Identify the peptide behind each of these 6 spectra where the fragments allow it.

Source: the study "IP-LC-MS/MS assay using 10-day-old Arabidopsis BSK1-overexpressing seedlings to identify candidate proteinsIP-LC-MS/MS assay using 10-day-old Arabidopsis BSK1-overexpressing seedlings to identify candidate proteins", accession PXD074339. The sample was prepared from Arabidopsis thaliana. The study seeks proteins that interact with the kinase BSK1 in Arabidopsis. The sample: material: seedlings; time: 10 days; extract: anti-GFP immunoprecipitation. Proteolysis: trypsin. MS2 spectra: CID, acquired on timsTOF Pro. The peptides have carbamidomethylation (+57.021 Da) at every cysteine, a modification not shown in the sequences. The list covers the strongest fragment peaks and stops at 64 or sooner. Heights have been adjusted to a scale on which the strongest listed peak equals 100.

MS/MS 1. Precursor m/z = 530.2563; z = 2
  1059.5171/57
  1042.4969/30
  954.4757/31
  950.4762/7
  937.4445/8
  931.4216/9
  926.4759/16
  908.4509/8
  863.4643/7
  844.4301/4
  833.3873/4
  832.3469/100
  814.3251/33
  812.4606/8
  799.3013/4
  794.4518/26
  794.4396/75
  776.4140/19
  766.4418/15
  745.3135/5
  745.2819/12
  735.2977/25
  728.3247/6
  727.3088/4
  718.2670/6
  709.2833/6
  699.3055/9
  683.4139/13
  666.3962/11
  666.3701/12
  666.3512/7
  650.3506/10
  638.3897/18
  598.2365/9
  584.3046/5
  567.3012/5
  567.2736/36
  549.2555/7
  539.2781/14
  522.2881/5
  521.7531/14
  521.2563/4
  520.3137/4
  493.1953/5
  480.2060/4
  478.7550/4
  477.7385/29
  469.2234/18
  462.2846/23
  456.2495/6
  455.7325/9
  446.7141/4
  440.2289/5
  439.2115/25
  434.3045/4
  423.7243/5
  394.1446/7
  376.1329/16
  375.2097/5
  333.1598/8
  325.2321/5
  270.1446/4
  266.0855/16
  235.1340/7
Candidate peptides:
* KVPHGFQCS | 99%
Elemental formula: C46H70N14O13S
Monoisotopic mass: 1058.4967 Da
Cleavages seen: 7 of 8
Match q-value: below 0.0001
Fragment matches:
  1059.5171/57 <parent>
  1042.4969/30 <unknown>
  954.4757/31 <b8>
  950.4762/7 <unknown>
  937.4445/8 <b8-NH3>
  931.4216/9 <y8>
  926.4759/16 <a8>
  908.4509/8 <unknown>
  863.4643/7 <unknown>
  844.4301/4 <unknown>
  833.3873/4 <unknown>
  832.3469/100 <y7>
  814.3251/33 <unknown>
  812.4606/8 <unknown>
  799.3013/4 <unknown>
  794.4518/26 <unknown>
  794.4396/75 <b7>
  776.4140/19 <unknown>
  766.4418/15 <a7>
  745.3135/5 <unknown>
  745.2819/12 <unknown>
  735.2977/25 <y6>
  728.3247/6 <unknown>
  727.3088/4 <internal PHGFQC>
  718.2670/6 <y6-NH3>
  709.2833/6 <unknown>
  699.3055/9 <unknown>
  683.4139/13 <unknown>
  666.3962/11 <unknown>
  666.3701/12 <b6>
  666.3512/7 <unknown>
  650.3506/10 <unknown>
  638.3897/18 <a6>
  598.2365/9 <y5>
  584.3046/5 <unknown>
  567.3012/5 <unknown>
  567.2736/36 <internal PHGFQ>
  549.2555/7 <unknown>
  539.2781/14 <unknown>
  522.2881/5 <unknown>
  521.7531/14 <parent-NH3²⁺>
  521.2563/4 <parent-H2O²⁺>
  520.3137/4 <unknown>
  493.1953/5 <internal GFQC>
  480.2060/4 <unknown>
  478.7550/4 <unknown>
  477.7385/29 <b8²⁺>
  469.2234/18 <b8-NH3²⁺>
  462.2846/23 <b4>
  456.2495/6 <unknown>
  455.7325/9 <unknown>
  446.7141/4 <unknown>
  440.2289/5 <unknown>
  439.2115/25 <internal PHGF>
  434.3045/4 <unknown>
  423.7243/5 <unknown>
  394.1446/7 <y3>
  376.1329/16 <y3-H2O>
  375.2097/5 <unknown>
  333.1598/8 <internal GFQ>
  325.2321/5 <b3>
  270.1446/4 <unknown>
  266.0855/16 <y2>
  235.1340/7 <unknown>

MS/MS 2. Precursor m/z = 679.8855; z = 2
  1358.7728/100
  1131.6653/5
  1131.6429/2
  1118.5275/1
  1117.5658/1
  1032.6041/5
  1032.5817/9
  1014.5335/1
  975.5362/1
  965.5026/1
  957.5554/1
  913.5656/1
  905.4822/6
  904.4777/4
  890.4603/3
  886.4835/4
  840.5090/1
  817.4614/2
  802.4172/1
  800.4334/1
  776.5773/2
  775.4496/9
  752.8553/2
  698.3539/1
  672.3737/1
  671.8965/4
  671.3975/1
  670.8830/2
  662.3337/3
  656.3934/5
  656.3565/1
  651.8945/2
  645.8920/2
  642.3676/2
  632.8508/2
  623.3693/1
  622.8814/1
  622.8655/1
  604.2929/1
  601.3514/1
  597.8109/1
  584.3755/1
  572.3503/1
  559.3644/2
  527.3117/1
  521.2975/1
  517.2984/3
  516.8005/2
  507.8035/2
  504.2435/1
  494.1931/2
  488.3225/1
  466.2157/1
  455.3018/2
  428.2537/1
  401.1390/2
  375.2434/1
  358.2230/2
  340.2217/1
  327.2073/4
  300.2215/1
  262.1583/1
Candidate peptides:
* GGLVKESEAILSR | 90%
Elemental formula: C58H103N17O20
Monoisotopic mass: 1357.7565 Da
Cleavages seen: 9 of 12
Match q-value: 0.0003
Fragment matches:
  1358.7728/100 <parent>
  1131.6653/5 <unknown>
  1131.6429/2 <y10>
  1118.5275/1 <unknown>
  1117.5658/1 <unknown>
  1032.6041/5 <unknown>
  1032.5817/9 <y9>
  1014.5335/1 <unknown>
  975.5362/1 <unknown>
  965.5026/1 <unknown>
  957.5554/1 <unknown>
  913.5656/1 <unknown>
  905.4822/6 <unknown>
  904.4777/4 <y8>
  890.4603/3 <unknown>
  886.4835/4 <y8-H2O>
  840.5090/1 <unknown>
  817.4614/2 <unknown>
  802.4172/1 <unknown>
  800.4334/1 <b8>
  776.5773/2 <unknown>
  775.4496/9 <y7>
  752.8553/2 <unknown>
  698.3539/1 <unknown>
  672.3737/1 <unknown>
  671.8965/4 <unknown>
  671.3975/1 <unknown>
  670.8830/2 <parent-H2O²⁺>
  662.3337/3 <unknown>
  656.3934/5 <unknown>
  656.3565/1 <unknown>
  651.8945/2 <unknown>
  645.8920/2 <unknown>
  642.3676/2 <y12-H2O²⁺>
  632.8508/2 <unknown>
  623.3693/1 <y11²⁺ 13C>
  622.8814/1 <unknown>
  622.8655/1 <y11²⁺>
  604.2929/1 <unknown>
  601.3514/1 <unknown>
  597.8109/1 <unknown>
  584.3755/1 <unknown>
  572.3503/1 <unknown>
  559.3644/2 <y5>
  527.3117/1 <unknown>
  521.2975/1 <unknown>
  517.2984/3 <y9²⁺ 13C>
  516.8005/2 <y9²⁺>
  507.8035/2 <unknown>
  504.2435/1 <unknown>
  494.1931/2 <unknown>
  488.3225/1 <y4>
  466.2157/1 <unknown>
  455.3018/2 <b5>
  428.2537/1 <unknown>
  401.1390/2 <unknown>
  375.2434/1 <y3>
  358.2230/2 <unknown>
  340.2217/1 <unknown>
  327.2073/4 <b4>
  300.2215/1 <unknown>
  262.1583/1 <y2>

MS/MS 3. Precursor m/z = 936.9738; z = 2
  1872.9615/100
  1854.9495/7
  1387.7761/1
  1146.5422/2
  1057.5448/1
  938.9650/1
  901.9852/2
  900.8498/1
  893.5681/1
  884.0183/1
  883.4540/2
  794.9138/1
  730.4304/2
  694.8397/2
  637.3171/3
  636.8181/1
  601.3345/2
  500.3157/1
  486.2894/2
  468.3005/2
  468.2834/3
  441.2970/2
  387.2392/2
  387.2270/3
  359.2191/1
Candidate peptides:
* ATLTVDKSSSATYMELR | 60%
Fragment matches:
  1872.9615/100 <unknown>
  1854.9495/7 <unknown>
  1387.7761/1 <unknown>
  1146.5422/2 <unknown>
  1057.5448/1 <unknown>
  938.9650/1 <unknown>
  901.9852/2 <unknown>
  900.8498/1 <unknown>
  893.5681/1 <unknown>
  884.0183/1 <unknown>
  883.4540/2 <unknown>
  794.9138/1 <unknown>
  730.4304/2 <unknown>
  694.8397/2 <unknown>
  637.3171/3 <unknown>
  636.8181/1 <y11²⁺>
  601.3345/2 <unknown>
  500.3157/1 <unknown>
  486.2894/2 <b5>
  468.3005/2 <unknown>
  468.2834/3 <b5-H2O>
  441.2970/2 <unknown>
  387.2392/2 <unknown>
  387.2270/3 <b4>
  359.2191/1 <unknown>

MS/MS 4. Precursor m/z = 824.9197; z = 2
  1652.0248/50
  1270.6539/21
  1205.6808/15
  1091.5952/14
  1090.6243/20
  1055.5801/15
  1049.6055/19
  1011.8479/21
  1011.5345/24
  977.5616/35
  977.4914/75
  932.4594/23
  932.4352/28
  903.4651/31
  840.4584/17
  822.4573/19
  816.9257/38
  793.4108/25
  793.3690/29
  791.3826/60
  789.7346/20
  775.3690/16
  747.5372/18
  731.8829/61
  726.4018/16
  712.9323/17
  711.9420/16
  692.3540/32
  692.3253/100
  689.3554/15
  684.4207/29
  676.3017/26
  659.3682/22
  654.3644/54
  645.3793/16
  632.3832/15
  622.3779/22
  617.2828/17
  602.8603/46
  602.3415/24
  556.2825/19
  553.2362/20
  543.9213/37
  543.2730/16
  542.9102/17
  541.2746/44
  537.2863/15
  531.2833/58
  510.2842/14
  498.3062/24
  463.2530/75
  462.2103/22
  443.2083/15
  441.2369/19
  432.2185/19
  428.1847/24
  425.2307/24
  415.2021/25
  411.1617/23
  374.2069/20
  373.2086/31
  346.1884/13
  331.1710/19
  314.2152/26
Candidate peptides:
* SVSGDLISVVNDCKR | 90%
Elemental formula: C67H117N21O25S
Monoisotopic mass: 1647.8250 Da
Cleavages seen: 7 of 14
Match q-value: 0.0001
Fragment matches:
  1652.0248/50 <unknown>
  1270.6539/21 <unknown>
  1205.6808/15 <unknown>
  1091.5952/14 <unknown>
  1090.6243/20 <unknown>
  1055.5801/15 <unknown>
  1049.6055/19 <unknown>
  1011.8479/21 <unknown>
  1011.5345/24 <unknown>
  977.5616/35 <unknown>
  977.4914/75 <y8>
  932.4594/23 <unknown>
  932.4352/28 <unknown>
  903.4651/31 <unknown>
  840.4584/17 <b9-H2O>
  822.4573/19 <unknown>
  816.9257/38 <unknown>
  793.4108/25 <unknown>
  793.3690/29 <unknown>
  791.3826/60 <y6>
  789.7346/20 <unknown>
  775.3690/16 <unknown>
  747.5372/18 <unknown>
  731.8829/61 <y13²⁺>
  726.4018/16 <unknown>
  712.9323/17 <unknown>
  711.9420/16 <unknown>
  692.3540/32 <unknown>
  692.3253/100 <y5>
  689.3554/15 <unknown>
  684.4207/29 <unknown>
  676.3017/26 <unknown>
  659.3682/22 <unknown>
  654.3644/54 <b7-H2O>
  645.3793/16 <unknown>
  632.3832/15 <unknown>
  622.3779/22 <unknown>
  617.2828/17 <unknown>
  602.8603/46 <unknown>
  602.3415/24 <y10²⁺>
  556.2825/19 <unknown>
  553.2362/20 <unknown>
  543.9213/37 <unknown>
  543.2730/16 <unknown>
  542.9102/17 <unknown>
  541.2746/44 <b6-H2O>
  537.2863/15 <y9-NH3²⁺>
  531.2833/58 <unknown>
  510.2842/14 <unknown>
  498.3062/24 <unknown>
  463.2530/75 <y3>
  462.2103/22 <unknown>
  443.2083/15 <unknown>
  441.2369/19 <unknown>
  432.2185/19 <unknown>
  428.1847/24 <b5-H2O>
  425.2307/24 <unknown>
  415.2021/25 <unknown>
  411.1617/23 <unknown>
  374.2069/20 <unknown>
  373.2086/31 <unknown>
  346.1884/13 <unknown>
  331.1710/19 <b4>
  314.2152/26 <internal LIS>

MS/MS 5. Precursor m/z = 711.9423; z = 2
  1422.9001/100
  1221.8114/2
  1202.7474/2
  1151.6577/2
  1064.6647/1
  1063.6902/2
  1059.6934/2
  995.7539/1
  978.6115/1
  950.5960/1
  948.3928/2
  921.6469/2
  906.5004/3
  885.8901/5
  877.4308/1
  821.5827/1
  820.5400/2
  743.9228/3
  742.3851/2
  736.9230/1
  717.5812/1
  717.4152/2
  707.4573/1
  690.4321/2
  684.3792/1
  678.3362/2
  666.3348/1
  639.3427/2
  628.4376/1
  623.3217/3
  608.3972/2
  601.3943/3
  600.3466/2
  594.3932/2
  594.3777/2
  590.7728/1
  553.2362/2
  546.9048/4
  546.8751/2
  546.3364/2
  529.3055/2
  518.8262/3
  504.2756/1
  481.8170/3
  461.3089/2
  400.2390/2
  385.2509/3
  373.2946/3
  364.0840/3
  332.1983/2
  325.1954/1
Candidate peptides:
* LRLPNILTGLQGK | 90%
Elemental formula: C64H115N19O17
Monoisotopic mass: 1421.8718 Da
Cleavages seen: 5 of 12
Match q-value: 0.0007
Fragment matches:
  1422.9001/100 <unknown>
  1221.8114/2 <unknown>
  1202.7474/2 <unknown>
  1151.6577/2 <unknown>
  1064.6647/1 <unknown>
  1063.6902/2 <unknown>
  1059.6934/2 <unknown>
  995.7539/1 <unknown>
  978.6115/1 <b9>
  950.5960/1 <unknown>
  948.3928/2 <unknown>
  921.6469/2 <unknown>
  906.5004/3 <unknown>
  885.8901/5 <unknown>
  877.4308/1 <unknown>
  821.5827/1 <unknown>
  820.5400/2 <b7>
  743.9228/3 <unknown>
  742.3851/2 <unknown>
  736.9230/1 <unknown>
  717.5812/1 <unknown>
  717.4152/2 <unknown>
  707.4573/1 <b6>
  690.4321/2 <b6-NH3>
  684.3792/1 <unknown>
  678.3362/2 <unknown>
  666.3348/1 <unknown>
  639.3427/2 <unknown>
  628.4376/1 <unknown>
  623.3217/3 <unknown>
  608.3972/2 <unknown>
  601.3943/3 <unknown>
  600.3466/2 <unknown>
  594.3932/2 <unknown>
  594.3777/2 <b5>
  590.7728/1 <unknown>
  553.2362/2 <unknown>
  546.9048/4 <unknown>
  546.8751/2 <unknown>
  546.3364/2 <unknown>
  529.3055/2 <unknown>
  518.8262/3 <unknown>
  504.2756/1 <unknown>
  481.8170/3 <unknown>
  461.3089/2 <unknown>
  400.2390/2 <unknown>
  385.2509/3 <unknown>
  373.2946/3 <unknown>
  364.0840/3 <unknown>
  332.1983/2 <y3>
  325.1954/1 <unknown>

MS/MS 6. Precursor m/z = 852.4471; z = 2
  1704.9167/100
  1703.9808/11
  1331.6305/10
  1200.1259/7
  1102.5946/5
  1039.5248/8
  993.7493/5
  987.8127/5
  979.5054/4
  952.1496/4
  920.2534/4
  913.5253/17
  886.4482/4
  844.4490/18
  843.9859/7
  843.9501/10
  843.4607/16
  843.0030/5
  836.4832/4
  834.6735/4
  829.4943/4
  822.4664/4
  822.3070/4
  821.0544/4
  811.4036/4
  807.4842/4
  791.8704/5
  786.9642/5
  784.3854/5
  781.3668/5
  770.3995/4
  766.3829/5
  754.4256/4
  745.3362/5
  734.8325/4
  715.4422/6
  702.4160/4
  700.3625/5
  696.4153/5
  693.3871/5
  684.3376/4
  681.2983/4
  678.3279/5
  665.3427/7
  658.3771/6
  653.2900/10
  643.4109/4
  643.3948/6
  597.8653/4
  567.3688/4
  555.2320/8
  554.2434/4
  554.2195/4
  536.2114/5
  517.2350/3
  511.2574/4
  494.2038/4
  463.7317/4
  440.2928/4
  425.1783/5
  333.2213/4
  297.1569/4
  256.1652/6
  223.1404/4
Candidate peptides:
* EGTHEVISSVYELLK | 90%
Elemental formula: C76H122N18O26
Monoisotopic mass: 1702.8778 Da
Cleavages seen: 6 of 14
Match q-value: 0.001
Fragment matches:
  1704.9167/100 <unknown>
  1703.9808/11 <unknown>
  1331.6305/10 <b12>
  1200.1259/7 <unknown>
  1102.5946/5 <unknown>
  1039.5248/8 <b10>
  993.7493/5 <unknown>
  987.8127/5 <unknown>
  979.5054/4 <unknown>
  952.1496/4 <unknown>
  920.2534/4 <unknown>
  913.5253/17 <unknown>
  886.4482/4 <unknown>
  844.4490/18 <parent-NH3²⁺ 13C>
  843.9859/7 <unknown>
  843.9501/10 <parent-NH3²⁺>
  843.4607/16 <parent-H2O²⁺>
  843.0030/5 <unknown>
  836.4832/4 <unknown>
  834.6735/4 <unknown>
  829.4943/4 <unknown>
  822.4664/4 <unknown>
  822.3070/4 <unknown>
  821.0544/4 <unknown>
  811.4036/4 <unknown>
  807.4842/4 <unknown>
  791.8704/5 <unknown>
  786.9642/5 <unknown>
  784.3854/5 <unknown>
  781.3668/5 <unknown>
  770.3995/4 <b14-H2O²⁺>
  766.3829/5 <b7>
  754.4256/4 <unknown>
  745.3362/5 <unknown>
  734.8325/4 <unknown>
  715.4422/6 <unknown>
  702.4160/4 <unknown>
  700.3625/5 <unknown>
  696.4153/5 <unknown>
  693.3871/5 <unknown>
  684.3376/4 <unknown>
  681.2983/4 <unknown>
  678.3279/5 <unknown>
  665.3427/7 <unknown>
  658.3771/6 <unknown>
  653.2900/10 <b6>
  643.4109/4 <unknown>
  643.3948/6 <unknown>
  597.8653/4 <unknown>
  567.3688/4 <unknown>
  555.2320/8 <unknown>
  554.2434/4 <unknown>
  554.2195/4 <b5>
  536.2114/5 <b5-H2O>
  517.2350/3 <unknown>
  511.2574/4 <b10-H2O²⁺>
  494.2038/4 <unknown>
  463.7317/4 <unknown>
  440.2928/4 <unknown>
  425.1783/5 <b4>
  333.2213/4 <unknown>
  297.1569/4 <unknown>
  256.1652/6 <unknown>
  223.1404/4 <unknown>